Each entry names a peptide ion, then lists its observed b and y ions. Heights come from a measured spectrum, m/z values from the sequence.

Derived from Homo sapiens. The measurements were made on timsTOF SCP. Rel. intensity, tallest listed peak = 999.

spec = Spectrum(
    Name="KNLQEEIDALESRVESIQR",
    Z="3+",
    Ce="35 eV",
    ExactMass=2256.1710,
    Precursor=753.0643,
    moz=[1065.045,1008.024,978.008,970.484,951.482,887.453,822.931,758.410,742.373,644.354,632.336,613.330,577.806,487.773,484.288,416.262,356.229],
    intensity=[824,999,782,458,400,891,966,941,333,816,466,566,791,541,500,882,774],
    annotation=["y18 2+","y17 2+","b17 2+","b8","y16 2+","y15 2+","y14 2+","y13 2+","b6","y11 2+","y5","b5","b10 2+","y8 2+","b4","y3","b3"]
)

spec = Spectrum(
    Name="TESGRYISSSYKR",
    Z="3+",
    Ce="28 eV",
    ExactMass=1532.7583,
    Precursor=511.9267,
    moz=[1003.521,981.464,894.432,840.457,807.400,727.373,716.863,694.315,680.331,652.341,640.341,608.825,580.315,553.309,531.252,466.277,364.190,347.661,320.674,303.214,231.098],
    intensity=[97,96,80,73,77,86,472,91,179,999,190,291,140,256,127,103,109,167,157,120,289],
    annotation=["y8","b9","b8","y7","b7","y6","y12 2+","b6","b12 2+","y11 2+","y5","y10 2+","y9 2+","y4","b5","y3","y6 2+","b6 2+","y5 2+","y2","b2"]
)

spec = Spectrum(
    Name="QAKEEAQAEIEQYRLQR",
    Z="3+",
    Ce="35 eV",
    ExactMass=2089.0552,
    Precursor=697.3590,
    moz=[981.506,945.987,881.940,817.418,752.897,717.378,678.326,657.320,653.349,617.831,586.283,553.309,493.233,457.241,328.198],
    intensity=[525,430,737,452,685,547,387,481,620,576,561,445,999,627,780],
    annotation=["y16 2+","y15 2+","y14 2+","y13 2+","y12 2+","y11 2+","b12 2+","b6","y10 2+","y9 2+","b5","y8 2+","b9 2+","b4","b3"]
)

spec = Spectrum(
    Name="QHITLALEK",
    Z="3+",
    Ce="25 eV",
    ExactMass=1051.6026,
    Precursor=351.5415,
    moz=[787.492,674.408,593.341,573.361,480.257,460.277,389.239,389.235,379.209,276.155,266.125],
    intensity=[64,578,692,528,571,535,528,778,478,999,992],
    annotation=["y7","y6","b5","y5","b4","y4","y3","b7 2+","b3","y2","b2"]
)

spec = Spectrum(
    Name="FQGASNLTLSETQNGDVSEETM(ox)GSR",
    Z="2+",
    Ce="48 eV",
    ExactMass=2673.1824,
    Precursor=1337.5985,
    moz=[1019.516,932.484,819.400,696.298,605.268,491.225,466.208,404.193,333.156],
    intensity=[875,327,681,539,336,186,486,999,637],
    annotation=["b10","b9","b8","y6","b6","b5","y4","b4","b3"]
)